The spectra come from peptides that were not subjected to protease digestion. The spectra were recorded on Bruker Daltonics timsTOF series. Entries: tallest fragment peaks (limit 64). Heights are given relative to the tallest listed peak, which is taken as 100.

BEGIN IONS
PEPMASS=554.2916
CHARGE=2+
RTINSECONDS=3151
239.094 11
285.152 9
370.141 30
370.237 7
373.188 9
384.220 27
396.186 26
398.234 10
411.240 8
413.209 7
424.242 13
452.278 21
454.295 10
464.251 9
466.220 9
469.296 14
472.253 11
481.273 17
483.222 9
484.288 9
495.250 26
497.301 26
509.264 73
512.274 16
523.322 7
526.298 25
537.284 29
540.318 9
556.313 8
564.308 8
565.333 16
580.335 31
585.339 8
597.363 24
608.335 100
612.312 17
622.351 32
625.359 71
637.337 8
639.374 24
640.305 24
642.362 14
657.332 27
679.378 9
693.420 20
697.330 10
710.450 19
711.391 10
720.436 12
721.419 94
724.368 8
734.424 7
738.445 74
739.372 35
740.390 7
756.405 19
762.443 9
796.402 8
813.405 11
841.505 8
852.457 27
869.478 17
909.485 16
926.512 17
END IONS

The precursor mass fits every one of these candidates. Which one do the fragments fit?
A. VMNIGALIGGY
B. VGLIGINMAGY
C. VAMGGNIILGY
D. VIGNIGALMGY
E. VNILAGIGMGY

Select D (VIGNIGALMGY). Count of matched b and y ions: 3 for A, 3 for B, 4 for C, 10 for D and 5 for E.

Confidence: 99%
Fragment assignments:
* 239.094 = y_2
* 285.152 = int IGN
* 370.141 = y_3
* 373.188 = int GALM
* 384.220 = b_4
* 398.234 = int IGNI
* 483.222 = y_4
* 497.301 = b_5
* 537.284 = b_6-NH3
* 597.363 = a_7
* 608.335 = b_7-NH3
* 625.359 = b_7
* 710.450 = a_8
* 720.436 = b_8-H2O
* 721.419 = b_8-NH3
* 724.368 = y_7
* 738.445 = b_8
* 852.457 = b_9-NH3
* 869.478 = b_9
* 909.485 = b_10-NH3
* 926.512 = b_10